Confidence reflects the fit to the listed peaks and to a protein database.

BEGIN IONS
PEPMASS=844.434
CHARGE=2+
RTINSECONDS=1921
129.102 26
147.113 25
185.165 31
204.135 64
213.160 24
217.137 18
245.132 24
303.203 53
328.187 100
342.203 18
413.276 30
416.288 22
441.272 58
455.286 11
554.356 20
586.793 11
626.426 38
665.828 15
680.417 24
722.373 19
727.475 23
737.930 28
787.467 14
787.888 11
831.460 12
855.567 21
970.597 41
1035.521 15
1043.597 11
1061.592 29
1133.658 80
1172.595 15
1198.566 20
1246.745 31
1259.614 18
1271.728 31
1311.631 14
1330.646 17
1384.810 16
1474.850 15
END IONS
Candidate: IMIASHMDEIGLMVK
How sure: confident, 99%
Modifications: none
Share of listed intensity explained: 23%
Bond coverage: 9 of 14
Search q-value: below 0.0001
Source protein: Endoglucanase (MMP1116, Q6LY75)
Position in protein: 57-71
Taxon: Methanococcus maripaludis
Precursor neutral mass: 1686.853 Da
Order not shown by the fragments: M7-G11, M13-V14
Assigned peaks:
m/z 129.10: y(1)-H2O
m/z 147.11: y(1)
m/z 217.14: a(2)
m/z 245.13: b(2)
m/z 586.79: y(10)++
m/z 665.83: y(12)++
m/z 722.37: y(13)++
m/z 787.89: y(14)++
m/z 1035.52: y(9)
m/z 1172.60: y(10)
m/z 1198.57: b(11)
m/z 1259.61: y(11)
m/z 1311.63: b(12)
m/z 1330.65: y(12)
Likely interfering peptide: IVDLLYDKTPIIVGK, 2+, precursor 844.01. Ions: y(2) 204.14, b(2) 213.16, y(3) 303.20, b(3) 328.19, y(4) 416.29, b(4) 441.27, b(5) 554.36, y(6) 626.43, y(7) 727.48, y(8) 855.57, y(9) 970.60, b(9) 1061.59, y(10) 1133.66, y(11) 1246.75, b(11) 1271.73, b(12) 1384.81, y(13) 1474.85

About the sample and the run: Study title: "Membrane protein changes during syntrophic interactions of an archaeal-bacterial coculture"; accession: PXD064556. Species listed for the study: Nitratidesulfovibrio vulgaris str. Hildenborough and Methanococcus maripaludis S2. Conditions of this sample: treatment: monoculture; material: whole cells; medium: CCMA medium, anaerobic, 37 °C; time: stationary phase. Enzyme used for proteolysis: trypsin. How were the spectra acquired? On Orbitrap Exploris 480, using HCD.